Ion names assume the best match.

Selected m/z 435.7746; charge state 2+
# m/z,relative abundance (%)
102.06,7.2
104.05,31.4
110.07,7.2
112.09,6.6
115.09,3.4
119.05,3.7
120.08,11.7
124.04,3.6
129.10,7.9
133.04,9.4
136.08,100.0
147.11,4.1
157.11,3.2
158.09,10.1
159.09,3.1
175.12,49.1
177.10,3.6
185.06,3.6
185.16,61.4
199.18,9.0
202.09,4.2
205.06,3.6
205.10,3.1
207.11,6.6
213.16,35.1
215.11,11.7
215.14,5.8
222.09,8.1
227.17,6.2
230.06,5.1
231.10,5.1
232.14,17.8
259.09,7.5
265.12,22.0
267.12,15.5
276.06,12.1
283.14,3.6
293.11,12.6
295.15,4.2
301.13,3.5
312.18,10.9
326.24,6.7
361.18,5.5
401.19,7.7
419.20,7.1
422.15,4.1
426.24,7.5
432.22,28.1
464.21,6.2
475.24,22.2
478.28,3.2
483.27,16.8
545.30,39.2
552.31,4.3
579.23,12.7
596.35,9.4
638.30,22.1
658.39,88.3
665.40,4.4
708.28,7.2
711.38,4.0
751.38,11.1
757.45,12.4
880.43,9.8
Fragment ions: y1 +R = 175.12, y2 +G = 232.14, y3 +E = 361.18, y4 +A = 432.22, y5 +L = 545.30, y6 +L = 658.39, y7 +V = 757.45, b2 +IV = 213.16, b3 +L = 326.24, y1-H2O = 157.11, y1-NH3 = 158.09, y2-NH3 = 215.11, a2 = 185.16, LL-CO internal = 199.18, LL internal = 227.17, Imm-E = 102.06, Imm-R-NH3 = 112.09
Putative IDs:
1. IVLLAEGR [0.99]
PTMs: none
Molecular formula: C39H71N11O11
Calculated monoisotopic mass: 869.5335 Da
Precursor error: +1.4 ppm
Matched intensity: 45%
Cleavages seen: 7 of 7
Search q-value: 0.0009
Protein: Adenosylhomocysteinase (LOC116289498, A0A6P8H9S9)
Location: 420-427
Residues whose order the peaks leave open: none
Likely co-fragmented peptide: MYEELYYHR, charge 3, m/z 435.20; its peaks: y2 = 312.18, y3 = 475.24, y4 = 638.30, y5 = 751.38, y6 = 880.43

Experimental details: This one is from Actinia fragacea. Recorded for this sample: material: nematocysts; extract: SDT buffer protein extract, trypsin digest. Enzymatic digestion was performed using trypsin. Spectrometer: Q Exactive HF.